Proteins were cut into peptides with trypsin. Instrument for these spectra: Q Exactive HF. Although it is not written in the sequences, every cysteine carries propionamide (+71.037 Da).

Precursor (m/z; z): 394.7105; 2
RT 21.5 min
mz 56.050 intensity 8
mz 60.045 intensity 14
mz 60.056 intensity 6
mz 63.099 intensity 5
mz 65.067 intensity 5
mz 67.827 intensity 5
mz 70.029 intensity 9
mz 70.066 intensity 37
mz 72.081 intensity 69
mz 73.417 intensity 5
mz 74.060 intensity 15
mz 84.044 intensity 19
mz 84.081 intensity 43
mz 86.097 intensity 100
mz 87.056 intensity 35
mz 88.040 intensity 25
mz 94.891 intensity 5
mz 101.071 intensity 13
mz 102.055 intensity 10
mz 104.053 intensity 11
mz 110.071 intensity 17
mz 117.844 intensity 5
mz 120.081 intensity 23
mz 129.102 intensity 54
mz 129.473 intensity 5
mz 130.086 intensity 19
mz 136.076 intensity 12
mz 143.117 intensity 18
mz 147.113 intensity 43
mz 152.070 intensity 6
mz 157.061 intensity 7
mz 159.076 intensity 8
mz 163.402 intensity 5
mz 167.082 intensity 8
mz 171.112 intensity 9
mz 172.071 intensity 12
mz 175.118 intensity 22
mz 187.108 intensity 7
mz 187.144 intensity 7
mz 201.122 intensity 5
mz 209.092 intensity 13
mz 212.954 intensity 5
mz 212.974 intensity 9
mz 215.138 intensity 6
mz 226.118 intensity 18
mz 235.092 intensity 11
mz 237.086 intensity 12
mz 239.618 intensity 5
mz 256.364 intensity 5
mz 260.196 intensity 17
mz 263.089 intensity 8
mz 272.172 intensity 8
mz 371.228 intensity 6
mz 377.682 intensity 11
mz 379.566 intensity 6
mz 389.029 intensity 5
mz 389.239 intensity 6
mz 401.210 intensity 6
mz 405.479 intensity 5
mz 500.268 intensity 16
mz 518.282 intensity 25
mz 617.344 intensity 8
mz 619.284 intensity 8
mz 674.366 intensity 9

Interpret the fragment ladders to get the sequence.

Neutral mass 787.406 Da (precursor m/z 394.7105, 2+).

The y ladder begins at 19.018 (water plus a proton) and is read from the C-terminus:
y1 147.113: +128.095 = K
y2 260.196: +113.083 = L/I
y3 389.239: +129.043 = E
y4 518.282: +129.043 = E
y5 617.344: +99.062 = V
y6 674.366: +57.022 = G
Spacing between the final y ion and MH+: 114.05 = N

The peptide matched here is NGVEEIK; its mass is calculated as 787.408 Da. The steps do not tell L from I, so the letters chosen there are not shown by the ladders.

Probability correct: 0.99
Identified fragments:
imm V 72.081
imm E-H2O 84.044
imm K-NH3 84.081
imm L/I 86.097
a1 87.056
imm E 102.055
y1-H2O 129.102
y1-NH3 130.086
y1 147.113
b2 172.071
y2 260.196
y3-H2O 371.228
y3 389.239
y4-H2O 500.268
y4 518.282
y5 617.344
y6 674.366